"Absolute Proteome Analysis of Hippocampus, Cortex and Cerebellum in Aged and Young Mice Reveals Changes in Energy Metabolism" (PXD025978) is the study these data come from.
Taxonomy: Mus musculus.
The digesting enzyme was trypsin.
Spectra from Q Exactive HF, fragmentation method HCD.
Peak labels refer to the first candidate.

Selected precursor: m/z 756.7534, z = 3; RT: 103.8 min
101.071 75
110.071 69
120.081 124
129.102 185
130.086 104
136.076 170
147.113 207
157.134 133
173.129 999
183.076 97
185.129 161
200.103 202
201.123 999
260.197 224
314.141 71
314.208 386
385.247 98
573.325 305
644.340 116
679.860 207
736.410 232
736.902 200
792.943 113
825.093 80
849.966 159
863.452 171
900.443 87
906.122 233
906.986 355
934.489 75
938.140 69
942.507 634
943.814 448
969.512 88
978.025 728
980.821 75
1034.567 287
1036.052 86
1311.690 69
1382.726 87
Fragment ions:
147.11 y1
260.20 y2
573.33 y5
644.34 y12++
679.86 y13++
792.94 y15++
849.97 y16++
906.99 y17++
942.51 y18++
978.03 y19++
1034.57 y20++
201.12 b2
314.21 b3
385.25 b4
129.10 y1-H2O
130.09 y1-NH3
969.51 y19-NH3++
173.13 a2
157.13 LA-CO internal
185.13 LA internal
Suggested sequence: SLLAANNLLAGLRGEAMPSELK
Certainty: confident, 99%
Modified residues: none
Mass error: +3.4 ppm
Cleavages seen: 11 of 21
Protein: Glyoxylate reductase/hydroxypyruvate reductase (Grhpr, Q91Z53)
Protein positions: 306-327
Precursor neutral mass: 2267.238 Da
Residues the ladder does not order: S1-L2, G11-M17, P18-E20